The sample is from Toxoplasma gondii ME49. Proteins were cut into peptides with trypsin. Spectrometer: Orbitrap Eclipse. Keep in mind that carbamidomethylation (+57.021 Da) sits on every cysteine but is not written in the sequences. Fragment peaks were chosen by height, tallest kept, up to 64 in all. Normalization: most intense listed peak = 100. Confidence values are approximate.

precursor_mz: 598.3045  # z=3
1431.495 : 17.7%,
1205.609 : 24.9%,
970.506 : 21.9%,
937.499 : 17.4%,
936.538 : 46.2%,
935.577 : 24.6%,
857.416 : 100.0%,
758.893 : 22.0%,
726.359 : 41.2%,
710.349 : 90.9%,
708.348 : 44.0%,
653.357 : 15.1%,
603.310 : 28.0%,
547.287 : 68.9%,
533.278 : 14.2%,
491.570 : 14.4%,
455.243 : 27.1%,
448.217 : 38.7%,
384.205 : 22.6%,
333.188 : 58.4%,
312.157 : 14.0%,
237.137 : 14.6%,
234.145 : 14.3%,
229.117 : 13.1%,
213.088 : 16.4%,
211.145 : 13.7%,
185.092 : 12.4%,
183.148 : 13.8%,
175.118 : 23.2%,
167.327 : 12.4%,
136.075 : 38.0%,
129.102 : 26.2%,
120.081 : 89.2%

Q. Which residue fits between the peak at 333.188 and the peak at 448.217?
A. They sit 115.029 apart, and that matches aspartate (D) (residue mass 115.027).

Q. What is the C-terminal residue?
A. Arginine, R.

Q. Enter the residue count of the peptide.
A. It has 16 residues.

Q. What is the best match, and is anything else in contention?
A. VHFAPSSPLFYVDGTR, 99%

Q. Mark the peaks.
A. y7 = 857.416, y6 = 710.349, immonium F = 120.081, y5 = 547.287, y3 = 333.188, b7-H2O = 708.348, b7 = 726.359, y4 = 448.217, immonium Y = 136.075, b4 = 455.243, y1 = 175.118, b3 = 384.205, y8 = 970.506, b2 = 237.137, b10-H2O++ = 533.278, internal PL-CO = 183.148, internal PL = 211.145, internal PS = 185.092

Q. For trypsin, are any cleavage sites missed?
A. It has none.

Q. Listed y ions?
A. y1, y3, y4, y5, y6, y7 and y8.